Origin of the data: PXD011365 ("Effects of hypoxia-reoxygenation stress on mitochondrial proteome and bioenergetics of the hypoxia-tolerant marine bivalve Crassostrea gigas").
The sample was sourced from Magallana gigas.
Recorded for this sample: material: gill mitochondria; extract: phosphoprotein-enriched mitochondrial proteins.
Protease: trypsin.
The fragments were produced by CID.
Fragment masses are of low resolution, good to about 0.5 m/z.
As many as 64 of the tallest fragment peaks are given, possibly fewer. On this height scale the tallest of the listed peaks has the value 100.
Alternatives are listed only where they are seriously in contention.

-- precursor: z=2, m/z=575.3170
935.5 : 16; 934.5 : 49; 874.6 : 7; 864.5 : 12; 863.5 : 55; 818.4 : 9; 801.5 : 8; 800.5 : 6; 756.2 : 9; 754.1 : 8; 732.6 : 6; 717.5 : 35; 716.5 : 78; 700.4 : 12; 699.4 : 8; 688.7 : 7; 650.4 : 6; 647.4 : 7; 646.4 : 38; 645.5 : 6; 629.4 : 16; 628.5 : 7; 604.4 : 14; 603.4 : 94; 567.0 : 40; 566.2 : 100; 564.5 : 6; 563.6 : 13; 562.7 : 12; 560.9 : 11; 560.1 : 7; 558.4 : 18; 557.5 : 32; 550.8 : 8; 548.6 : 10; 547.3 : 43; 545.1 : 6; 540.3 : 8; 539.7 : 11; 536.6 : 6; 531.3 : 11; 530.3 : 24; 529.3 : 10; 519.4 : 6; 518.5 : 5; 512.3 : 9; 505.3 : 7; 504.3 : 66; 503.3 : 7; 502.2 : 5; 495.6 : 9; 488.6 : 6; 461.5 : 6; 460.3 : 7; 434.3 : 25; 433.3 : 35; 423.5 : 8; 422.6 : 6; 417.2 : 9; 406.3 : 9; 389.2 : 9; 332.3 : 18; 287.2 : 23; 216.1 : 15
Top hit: TNAFLVATNAK, 99%
Matched intensity: 69% | Cleavages seen: 7 of 10 | Neutral mass: 1148.619 Da | Order not fixed by the main ion series: T1-N2, N9-K11
Fragment annotation:
- b2+, 216.1
- b3+, 287.2
- y3+, 332.3
- a4+, 406.3
- b4-NH3+, 417.2
- y4+, 433.3
- b4+, 434.3
- y5+, 504.3
- y5+ isotope, 505.3
- a5+, 519.4
- b5-H2O+, 529.3
- b5-NH3+, 530.3
- b5+, 547.3
- p-H2O++, 566.2
- y6+, 603.4
- y6+ isotope, 604.4
- b6-H2O+, 628.5
- b6-NH3+, 629.4
- b6+, 646.4
- b6+ isotope, 647.4
- b7-NH3+, 700.4
- y7+, 716.5
- b8-H2O+, 800.5
- b8-NH3+, 801.5
- b8+, 818.4
- y8+, 863.5
- y8+ isotope, 864.5
- y9+, 934.5
- y9+ isotope, 935.5